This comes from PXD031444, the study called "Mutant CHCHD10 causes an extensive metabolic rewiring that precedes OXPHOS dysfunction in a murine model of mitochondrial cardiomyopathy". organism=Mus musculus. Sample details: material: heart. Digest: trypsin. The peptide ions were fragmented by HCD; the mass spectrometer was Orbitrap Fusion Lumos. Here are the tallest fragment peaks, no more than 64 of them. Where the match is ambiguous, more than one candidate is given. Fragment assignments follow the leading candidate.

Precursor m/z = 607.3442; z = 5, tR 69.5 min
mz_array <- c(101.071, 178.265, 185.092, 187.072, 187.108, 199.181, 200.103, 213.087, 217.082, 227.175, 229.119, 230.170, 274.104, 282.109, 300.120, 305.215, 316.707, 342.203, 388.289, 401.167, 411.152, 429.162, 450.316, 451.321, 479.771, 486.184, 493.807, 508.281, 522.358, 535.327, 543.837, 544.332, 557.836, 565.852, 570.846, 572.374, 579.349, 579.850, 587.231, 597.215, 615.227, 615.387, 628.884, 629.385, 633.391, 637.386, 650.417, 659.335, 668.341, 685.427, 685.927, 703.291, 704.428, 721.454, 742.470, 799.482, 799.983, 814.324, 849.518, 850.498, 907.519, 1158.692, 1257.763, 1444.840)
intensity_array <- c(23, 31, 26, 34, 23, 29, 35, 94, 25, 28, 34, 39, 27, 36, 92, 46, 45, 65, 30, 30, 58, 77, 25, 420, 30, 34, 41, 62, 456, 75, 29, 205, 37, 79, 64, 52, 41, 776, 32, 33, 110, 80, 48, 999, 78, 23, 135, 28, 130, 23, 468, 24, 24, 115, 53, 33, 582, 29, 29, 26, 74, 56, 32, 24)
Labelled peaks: 451.32 (y(1)) | 522.36 (y(2)) | 650.42 (y(3)) | 721.45 (y(4)) | 850.50 (y(5)) | 907.52 (y(6)) | 668.34 (y(10) 2+) | 493.81 (b(7) 2+) | 544.33 (b(8) 2+) | 1158.69 (b(9)) | 579.85 (b(9) 2+) | 1257.76 (b(10)) | 629.39 (b(10) 2+) | 685.93 (b(11) 2+) | 742.47 (b(12) 2+) | 799.98 (b(13) 2+) | 849.52 (b(14) 2+) | 633.39 (y(3)-NH3) | 704.43 (y(4)-NH3) | 659.34 (y(10)-H2O 2+) | 535.33 (b(8)-H2O 2+) | 570.85 (b(9)-H2O 2+) | 185.09 (internal PD-CO) | 187.07 (internal EG) | 199.18 (internal LL-CO) | 200.10 (internal AQ) | 213.09 (internal PD) | 217.08 (internal SE) | 227.18 (internal LL) | 229.12 (internal LD) | 274.10 (internal SEG) | 282.11 (internal PDS-H2O) | 300.12 (internal PDS) | 342.20 (internal LLD) | 429.16 (internal PDSE) | 486.18 (internal PDSEG) | 615.23 (internal PDSEGE) | 101.07 (imm Q) | 305.22 (tag ion)
Peptide matches:
1. [+304.2071]-RLVGQGATAVLLDVPDSEGEAQAK[+304.2071]: very high, 99%
PTMs: a TMTpro tag on the N-terminus and a TMTpro tag on K24 | Chemical formula: C119[13C]14H224N32[15N]4O43 | Bonds covered: 14 of 23 | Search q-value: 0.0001 | Species: Mus musculus